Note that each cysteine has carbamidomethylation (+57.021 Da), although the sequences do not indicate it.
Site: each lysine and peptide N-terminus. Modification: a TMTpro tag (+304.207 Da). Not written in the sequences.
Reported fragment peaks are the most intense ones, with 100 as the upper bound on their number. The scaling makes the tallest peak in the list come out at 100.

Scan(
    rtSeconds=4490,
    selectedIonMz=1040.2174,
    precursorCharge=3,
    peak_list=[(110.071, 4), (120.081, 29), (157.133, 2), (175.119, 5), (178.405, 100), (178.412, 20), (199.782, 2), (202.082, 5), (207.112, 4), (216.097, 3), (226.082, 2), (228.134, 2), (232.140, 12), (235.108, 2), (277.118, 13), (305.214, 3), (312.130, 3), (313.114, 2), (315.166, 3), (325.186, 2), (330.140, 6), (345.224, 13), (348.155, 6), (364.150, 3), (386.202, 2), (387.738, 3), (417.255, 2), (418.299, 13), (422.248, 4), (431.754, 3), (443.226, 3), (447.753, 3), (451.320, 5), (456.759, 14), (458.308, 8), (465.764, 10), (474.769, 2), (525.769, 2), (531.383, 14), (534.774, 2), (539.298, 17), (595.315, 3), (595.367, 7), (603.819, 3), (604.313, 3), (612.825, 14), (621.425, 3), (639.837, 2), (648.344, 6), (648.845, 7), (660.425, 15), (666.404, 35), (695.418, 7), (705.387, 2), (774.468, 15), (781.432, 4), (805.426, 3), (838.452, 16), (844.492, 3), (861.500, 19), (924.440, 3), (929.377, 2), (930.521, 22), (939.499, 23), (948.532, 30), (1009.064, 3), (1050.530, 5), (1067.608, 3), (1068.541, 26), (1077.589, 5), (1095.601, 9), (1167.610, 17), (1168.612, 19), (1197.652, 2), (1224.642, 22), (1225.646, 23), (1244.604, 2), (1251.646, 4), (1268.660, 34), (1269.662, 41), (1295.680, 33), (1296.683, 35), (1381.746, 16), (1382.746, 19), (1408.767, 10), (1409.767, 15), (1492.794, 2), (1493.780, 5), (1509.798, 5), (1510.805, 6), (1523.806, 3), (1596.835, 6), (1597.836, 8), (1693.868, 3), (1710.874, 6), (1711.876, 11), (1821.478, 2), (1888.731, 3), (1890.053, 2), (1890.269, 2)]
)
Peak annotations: y(1) +R = 175.119, y(2) +G = 232.140, y(3) +I = 345.224, y(4) +I = 458.308, y(5) +H = 595.367, y(6) +A = 666.404, y(7) +D = 781.432, y(8) +G = 838.452, y(9) +T = 939.499, y(10) +E = 1068.541, y(10)^2 = 534.774, y(11) +V = 1167.610, y(12) +T = 1268.660, y(13) +L = 1381.746, y(14) +Q = 1509.798, y(15) +S = 1596.835, y(16) +N = 1710.874, b(1) +L = 418.299, b(2) +L = 531.383, b(3) +E = 660.425, b(4) +N = 774.468, b(5) +S = 861.500, b(6) +S = 948.532, b(7) +F = 1095.601, b(8) +E = 1224.642, b(9) +A = 1295.680, b(10) +I = 1408.767, y(10)-18 = 1050.530, y(10)-18^2 = 525.769, b(6)-18 = 930.521, b(7)-18 = 1077.589, a(7) = 1067.608, internal-NS = 202.082, internal-SF-28 = 207.112, internal-SQ = 216.097, internal-IN = 228.134, internal-SF = 235.108, internal-FE = 277.118, internal-NSQ-18 = 312.130, internal-INS = 315.166, internal-NSQ = 330.140, internal-FEA = 348.155, internal-SFE = 364.150, internal-AINS = 386.202, internal-INSQ = 443.226, immonium H = 110.071, immonium F = 120.081, tag ion = 305.214, y(11)+i = 1168.612, b(8)+i = 1225.646, y(12)+i = 1269.662, b(9)+i = 1296.683, y(13)+i = 1382.746, b(10)+i = 1409.767, y(14)+i = 1510.805, y(15)+i = 1597.836, y(16)+i = 1711.876
Suggested sequence: LLENSSFEAINSQLTVETGDAHIIGR
Conf.: 0.99
Alternatives: none
Chemical formula: C129[13C]7H221N35[15N]2O46
Share of listed intensity explained: 71%
Bond coverage: 25 of 25
From protein: Repressor of RNA polymerase III transcription MAF1 homolog (MAF1, Q9H063)
Precursor neutral mass: 3117.630 Da
Stretches of unproven order: none

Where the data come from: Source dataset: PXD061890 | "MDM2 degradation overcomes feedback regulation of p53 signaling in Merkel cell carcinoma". The analysed material came from Homo sapiens. Protein cleavage by trypsin. The instrument in this experiment was Orbitrap Fusion Lumos; ions were fragmented by HCD.